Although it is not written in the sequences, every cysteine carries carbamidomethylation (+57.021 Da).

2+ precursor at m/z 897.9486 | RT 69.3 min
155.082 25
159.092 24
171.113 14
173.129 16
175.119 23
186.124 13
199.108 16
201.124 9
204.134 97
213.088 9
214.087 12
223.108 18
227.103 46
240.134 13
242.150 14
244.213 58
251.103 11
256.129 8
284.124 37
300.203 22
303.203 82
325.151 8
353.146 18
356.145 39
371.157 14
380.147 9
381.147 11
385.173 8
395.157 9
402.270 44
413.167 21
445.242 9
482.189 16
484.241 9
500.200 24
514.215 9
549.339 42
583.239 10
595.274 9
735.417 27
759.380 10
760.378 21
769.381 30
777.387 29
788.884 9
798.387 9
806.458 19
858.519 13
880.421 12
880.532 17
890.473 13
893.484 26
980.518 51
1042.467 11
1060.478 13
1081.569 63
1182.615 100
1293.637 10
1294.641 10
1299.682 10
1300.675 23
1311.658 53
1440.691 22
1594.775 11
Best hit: ISGPEETTSSAWFVVGK
Certainty: 99%
Calculated monoisotopic mass: 1793.8836 Da
Precursor mass error: -0.5 ppm
Backbone bonds with an ion: 14 of 16
Stretches of unproven order: I1-S2, G16-K17
Explained peaks: 155.08 is internal-GP, 159.09 is imm(W), 173.13 is a2+, 186.12 is y2-H2O+, 199.11 is internal-PE-CO, 201.12 is b2+, 204.13 is y2+, 227.10 is internal-PE, 240.13 is b3-H2O+, 284.12 is internal-GPE, 303.20 is y3+, 356.15 is internal-PEE, 371.16 is internal-SGPE, 402.27 is y4+, 413.17 is internal-GPEE, 484.24 is b5+, 549.34 is y5+, 595.27 is b6-H2O+, 735.42 is y6+, 760.38 is y14-H2O++, 769.38 is y14++, 788.88 is y15-H2O++, 806.46 is y7+, 893.48 is y8+, 980.52 is y9+, 1042.47 is b11-H2O+, 1060.48 is b11+, 1081.57 is y10+, 1182.62 is y11+, 1293.64 is y12-H2O+, 1294.64 is y12-NH3+, 1311.66 is y12+, 1440.69 is y13+, 1594.78 is y15+

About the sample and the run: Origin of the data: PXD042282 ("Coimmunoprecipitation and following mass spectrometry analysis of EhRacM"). The sample was sourced from Entamoeba histolytica HM-1:IMSS. Experimental condition: strain: HM-1:IMSS; material: trophozoites; genotype: HA-EhRacM overexpression; treatment: DSP crosslinking; medium: BIS medium; extract: anti-HA co-immunoprecipitation eluate. Digestion: trypsin. The spectra were recorded on Orbitrap Fusion Lumos.